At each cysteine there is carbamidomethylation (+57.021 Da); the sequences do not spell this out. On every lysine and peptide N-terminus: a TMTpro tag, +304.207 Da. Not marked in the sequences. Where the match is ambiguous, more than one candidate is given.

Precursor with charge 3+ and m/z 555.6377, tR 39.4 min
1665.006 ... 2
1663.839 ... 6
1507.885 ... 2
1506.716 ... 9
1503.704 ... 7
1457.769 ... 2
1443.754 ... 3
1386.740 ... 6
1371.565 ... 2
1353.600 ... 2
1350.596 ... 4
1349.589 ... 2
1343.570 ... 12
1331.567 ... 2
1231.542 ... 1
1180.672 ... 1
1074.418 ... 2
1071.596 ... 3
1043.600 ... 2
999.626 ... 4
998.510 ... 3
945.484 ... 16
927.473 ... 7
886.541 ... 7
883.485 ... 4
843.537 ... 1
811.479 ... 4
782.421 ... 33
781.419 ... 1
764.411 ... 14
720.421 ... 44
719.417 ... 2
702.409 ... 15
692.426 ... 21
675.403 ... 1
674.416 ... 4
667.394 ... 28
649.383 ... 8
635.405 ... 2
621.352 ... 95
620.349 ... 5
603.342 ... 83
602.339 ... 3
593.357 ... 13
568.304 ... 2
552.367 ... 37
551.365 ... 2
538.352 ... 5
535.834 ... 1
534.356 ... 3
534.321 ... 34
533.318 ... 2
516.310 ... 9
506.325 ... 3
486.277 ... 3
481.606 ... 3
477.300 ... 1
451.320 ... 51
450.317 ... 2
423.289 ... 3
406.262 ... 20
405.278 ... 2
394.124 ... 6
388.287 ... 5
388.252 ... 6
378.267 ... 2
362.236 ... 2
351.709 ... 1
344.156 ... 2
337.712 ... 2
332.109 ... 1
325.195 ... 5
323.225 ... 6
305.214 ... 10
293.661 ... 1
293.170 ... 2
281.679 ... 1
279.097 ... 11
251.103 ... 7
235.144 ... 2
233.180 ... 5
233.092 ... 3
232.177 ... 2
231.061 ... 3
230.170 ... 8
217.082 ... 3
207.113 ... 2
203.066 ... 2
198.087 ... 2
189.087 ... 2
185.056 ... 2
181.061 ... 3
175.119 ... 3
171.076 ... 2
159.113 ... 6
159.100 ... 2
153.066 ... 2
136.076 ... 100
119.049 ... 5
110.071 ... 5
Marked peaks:
451.320,y1 +K
552.367,y2 +T
667.394,y3 +D
782.421,y4 +D
945.484,y5 +Y
406.262,b1 +T
534.321,b2 +Q
621.352,b3 +S
720.421,b4 +V
883.485,b5 +Y
998.510,b6 +D
534.356,y2-18
649.383,y3-18
325.195,y3-18^2+
764.411,y4-18
927.473,y5-18
516.310,b2-18
603.342,b3-18
702.409,b4-18
378.267,a1
506.325,a2
593.357,a3
692.426,a4
189.087,int. DT-28
203.066,int. DD-28
217.082,int. DT
231.061,int. DD
251.103,int. YD-28
279.097,int. YD
332.109,int. DDT
394.124,int. YDD
136.076,immonium Y
305.214,intact tag
Possible peptides:
* TQSVYDDTK 0.99
Elemental formula: C60[13C]14H119N13[15N]4O25; Precursor error: -0.1 ppm; Bond coverage: 8 of 8; Stretches of unproven order: none

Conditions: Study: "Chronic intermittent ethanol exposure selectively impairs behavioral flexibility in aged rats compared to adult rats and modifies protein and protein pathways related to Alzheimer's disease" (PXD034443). Taxon: Rattus norvegicus. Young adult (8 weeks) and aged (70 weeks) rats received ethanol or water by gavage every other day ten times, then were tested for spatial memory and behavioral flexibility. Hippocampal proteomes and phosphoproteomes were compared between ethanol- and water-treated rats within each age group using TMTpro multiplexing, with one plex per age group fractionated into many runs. Experimental condition: material: hippocampus; time: aged (70 weeks old at start); tmt mix: ethanol gavage and water gavage rats; fraction: 23. The peptides result from digestion with trypsin. Acquisition was done on Q Exactive HF.